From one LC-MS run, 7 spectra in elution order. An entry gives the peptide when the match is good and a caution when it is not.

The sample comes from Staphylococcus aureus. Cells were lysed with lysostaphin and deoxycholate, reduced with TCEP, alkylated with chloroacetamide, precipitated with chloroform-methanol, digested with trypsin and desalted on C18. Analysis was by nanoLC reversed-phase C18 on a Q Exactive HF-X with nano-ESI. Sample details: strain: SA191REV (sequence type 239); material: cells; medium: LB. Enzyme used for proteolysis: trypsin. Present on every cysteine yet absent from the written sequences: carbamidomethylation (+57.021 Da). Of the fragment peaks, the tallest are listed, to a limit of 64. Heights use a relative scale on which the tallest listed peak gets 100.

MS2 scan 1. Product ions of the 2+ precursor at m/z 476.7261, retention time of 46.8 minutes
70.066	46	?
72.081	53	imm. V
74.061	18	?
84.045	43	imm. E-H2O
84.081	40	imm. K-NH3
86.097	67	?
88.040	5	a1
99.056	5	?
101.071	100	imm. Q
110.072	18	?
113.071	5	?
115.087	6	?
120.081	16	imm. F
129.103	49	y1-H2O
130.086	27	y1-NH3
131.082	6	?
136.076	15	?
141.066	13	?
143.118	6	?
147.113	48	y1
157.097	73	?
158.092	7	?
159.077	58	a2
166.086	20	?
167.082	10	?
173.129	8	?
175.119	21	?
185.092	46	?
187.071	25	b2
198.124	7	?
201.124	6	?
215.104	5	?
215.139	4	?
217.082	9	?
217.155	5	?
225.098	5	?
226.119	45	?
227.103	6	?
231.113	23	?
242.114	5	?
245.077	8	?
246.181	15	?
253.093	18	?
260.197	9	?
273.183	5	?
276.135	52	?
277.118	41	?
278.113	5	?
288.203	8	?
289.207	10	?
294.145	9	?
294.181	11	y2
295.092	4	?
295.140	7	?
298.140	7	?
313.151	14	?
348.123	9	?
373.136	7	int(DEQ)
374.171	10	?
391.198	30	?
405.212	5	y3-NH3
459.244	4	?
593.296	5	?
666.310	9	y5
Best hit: DAVDEQFK with an M+1 precursor [55%] or none of these [45%]

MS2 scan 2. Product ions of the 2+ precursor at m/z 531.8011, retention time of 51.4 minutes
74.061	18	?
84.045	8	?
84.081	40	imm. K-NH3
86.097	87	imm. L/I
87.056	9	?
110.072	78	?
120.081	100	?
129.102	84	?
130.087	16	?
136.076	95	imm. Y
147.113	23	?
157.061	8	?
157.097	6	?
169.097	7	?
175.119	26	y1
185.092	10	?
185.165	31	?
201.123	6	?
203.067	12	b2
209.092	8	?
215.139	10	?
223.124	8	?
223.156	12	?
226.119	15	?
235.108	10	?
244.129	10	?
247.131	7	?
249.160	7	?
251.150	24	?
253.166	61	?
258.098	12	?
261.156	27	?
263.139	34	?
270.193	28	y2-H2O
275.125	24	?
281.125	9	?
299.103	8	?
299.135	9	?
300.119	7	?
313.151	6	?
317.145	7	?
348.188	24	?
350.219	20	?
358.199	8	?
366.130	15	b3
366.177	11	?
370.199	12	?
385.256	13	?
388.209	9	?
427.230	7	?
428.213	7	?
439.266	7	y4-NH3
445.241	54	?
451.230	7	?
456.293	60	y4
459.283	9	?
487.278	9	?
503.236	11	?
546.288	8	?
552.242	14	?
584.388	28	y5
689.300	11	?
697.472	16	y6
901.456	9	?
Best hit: SDYLKPALR [90%]
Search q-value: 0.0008; From protein: Transketolase (tkt, P66962); Taxon: Staphylococcus aureus; Stretches of unproven order: S1-D2, P6-L8

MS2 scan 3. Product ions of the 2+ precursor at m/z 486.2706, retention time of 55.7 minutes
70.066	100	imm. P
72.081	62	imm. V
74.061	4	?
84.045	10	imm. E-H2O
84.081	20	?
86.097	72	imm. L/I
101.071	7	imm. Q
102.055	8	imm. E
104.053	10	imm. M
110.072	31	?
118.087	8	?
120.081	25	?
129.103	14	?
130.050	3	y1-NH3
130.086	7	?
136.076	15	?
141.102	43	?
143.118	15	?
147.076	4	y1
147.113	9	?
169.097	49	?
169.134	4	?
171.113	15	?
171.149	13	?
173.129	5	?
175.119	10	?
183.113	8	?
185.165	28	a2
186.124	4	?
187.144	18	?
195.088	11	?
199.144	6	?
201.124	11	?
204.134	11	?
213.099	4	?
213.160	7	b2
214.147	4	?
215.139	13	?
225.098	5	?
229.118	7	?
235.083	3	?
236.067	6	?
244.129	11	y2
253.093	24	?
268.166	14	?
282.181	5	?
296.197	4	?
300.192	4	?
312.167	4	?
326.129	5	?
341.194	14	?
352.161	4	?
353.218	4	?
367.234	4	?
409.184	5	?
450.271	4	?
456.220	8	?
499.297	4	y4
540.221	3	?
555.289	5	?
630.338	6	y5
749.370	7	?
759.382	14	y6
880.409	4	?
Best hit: LVEMVRPQ [55%] or none of these [45%]

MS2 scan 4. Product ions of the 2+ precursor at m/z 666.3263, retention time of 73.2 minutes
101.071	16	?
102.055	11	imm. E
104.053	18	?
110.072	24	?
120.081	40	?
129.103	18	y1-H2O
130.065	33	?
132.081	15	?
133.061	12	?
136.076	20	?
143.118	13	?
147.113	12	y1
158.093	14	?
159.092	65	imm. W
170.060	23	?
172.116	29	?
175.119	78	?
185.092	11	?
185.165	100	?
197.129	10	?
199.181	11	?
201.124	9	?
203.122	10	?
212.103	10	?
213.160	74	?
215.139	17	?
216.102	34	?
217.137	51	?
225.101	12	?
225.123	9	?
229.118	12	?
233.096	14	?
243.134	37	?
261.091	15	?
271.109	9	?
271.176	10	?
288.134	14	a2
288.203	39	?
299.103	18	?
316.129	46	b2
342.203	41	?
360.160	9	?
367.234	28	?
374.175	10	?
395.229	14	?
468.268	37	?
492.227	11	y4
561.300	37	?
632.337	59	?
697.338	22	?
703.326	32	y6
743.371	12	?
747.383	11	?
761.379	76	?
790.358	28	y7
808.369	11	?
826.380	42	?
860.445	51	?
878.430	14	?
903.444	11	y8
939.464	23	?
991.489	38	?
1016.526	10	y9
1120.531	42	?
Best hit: WELLSPNSEEK [65%] or WEILSPNSEEK [20%]

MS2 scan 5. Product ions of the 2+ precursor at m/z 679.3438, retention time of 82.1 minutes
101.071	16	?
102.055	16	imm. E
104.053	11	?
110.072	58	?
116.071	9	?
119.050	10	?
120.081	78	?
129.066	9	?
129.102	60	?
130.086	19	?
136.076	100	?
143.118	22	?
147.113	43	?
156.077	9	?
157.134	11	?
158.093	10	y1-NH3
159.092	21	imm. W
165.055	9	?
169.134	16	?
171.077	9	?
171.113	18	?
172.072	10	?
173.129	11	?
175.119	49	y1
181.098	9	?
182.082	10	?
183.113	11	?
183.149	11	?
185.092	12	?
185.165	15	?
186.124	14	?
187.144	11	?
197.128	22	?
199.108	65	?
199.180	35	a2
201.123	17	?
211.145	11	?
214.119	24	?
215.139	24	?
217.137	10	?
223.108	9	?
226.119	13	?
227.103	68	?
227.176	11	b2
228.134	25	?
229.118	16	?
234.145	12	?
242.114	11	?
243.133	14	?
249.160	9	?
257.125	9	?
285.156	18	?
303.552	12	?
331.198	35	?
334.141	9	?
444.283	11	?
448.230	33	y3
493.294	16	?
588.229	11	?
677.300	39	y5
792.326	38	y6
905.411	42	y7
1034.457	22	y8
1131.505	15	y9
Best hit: LLPELN(deam)NDWSR [98%]
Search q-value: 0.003; Stretches of unproven order: N7-D8, W9-S10

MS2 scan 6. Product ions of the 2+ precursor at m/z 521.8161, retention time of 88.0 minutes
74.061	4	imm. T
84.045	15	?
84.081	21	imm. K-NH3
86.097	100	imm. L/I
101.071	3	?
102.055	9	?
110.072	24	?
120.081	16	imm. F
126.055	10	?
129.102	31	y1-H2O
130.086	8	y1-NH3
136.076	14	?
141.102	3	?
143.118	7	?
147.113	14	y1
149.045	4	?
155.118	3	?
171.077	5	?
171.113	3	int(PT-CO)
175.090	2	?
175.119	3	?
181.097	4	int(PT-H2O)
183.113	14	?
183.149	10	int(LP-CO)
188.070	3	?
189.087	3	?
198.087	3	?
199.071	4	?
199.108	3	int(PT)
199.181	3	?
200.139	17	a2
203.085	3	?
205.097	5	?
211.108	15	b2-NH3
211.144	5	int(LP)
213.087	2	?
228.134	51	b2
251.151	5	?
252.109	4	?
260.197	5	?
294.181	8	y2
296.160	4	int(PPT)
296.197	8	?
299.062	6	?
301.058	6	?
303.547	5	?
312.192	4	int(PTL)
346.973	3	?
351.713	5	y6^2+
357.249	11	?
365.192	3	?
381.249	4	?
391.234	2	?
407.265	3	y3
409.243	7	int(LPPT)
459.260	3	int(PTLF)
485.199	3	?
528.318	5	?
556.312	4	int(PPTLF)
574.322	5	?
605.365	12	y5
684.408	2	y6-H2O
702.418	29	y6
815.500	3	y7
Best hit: LNLPPTLFK [99%]
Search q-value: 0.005; Stretches of unproven order: L1-N2, P5-T6

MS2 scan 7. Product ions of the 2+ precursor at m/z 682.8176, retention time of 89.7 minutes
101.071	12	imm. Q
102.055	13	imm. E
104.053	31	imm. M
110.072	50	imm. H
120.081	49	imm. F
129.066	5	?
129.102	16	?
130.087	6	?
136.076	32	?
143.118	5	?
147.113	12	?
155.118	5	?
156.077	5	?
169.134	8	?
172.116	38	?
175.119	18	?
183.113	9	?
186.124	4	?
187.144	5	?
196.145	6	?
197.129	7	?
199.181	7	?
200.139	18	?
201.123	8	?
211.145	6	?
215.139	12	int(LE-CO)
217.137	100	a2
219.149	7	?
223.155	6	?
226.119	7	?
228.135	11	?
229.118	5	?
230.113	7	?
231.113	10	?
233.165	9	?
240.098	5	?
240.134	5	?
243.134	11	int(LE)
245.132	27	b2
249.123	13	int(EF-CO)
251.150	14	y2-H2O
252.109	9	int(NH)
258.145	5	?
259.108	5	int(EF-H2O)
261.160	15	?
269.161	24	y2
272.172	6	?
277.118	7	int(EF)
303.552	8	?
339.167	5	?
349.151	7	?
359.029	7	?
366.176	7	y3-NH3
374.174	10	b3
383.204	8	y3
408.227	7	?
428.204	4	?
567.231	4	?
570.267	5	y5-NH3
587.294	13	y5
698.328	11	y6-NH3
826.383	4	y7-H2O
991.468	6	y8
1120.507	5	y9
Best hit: MLEFEQGFNHL [99%]
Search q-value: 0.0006; Stretches of unproven order: M1-L2, F4-Q6, G7-F8, H10-L11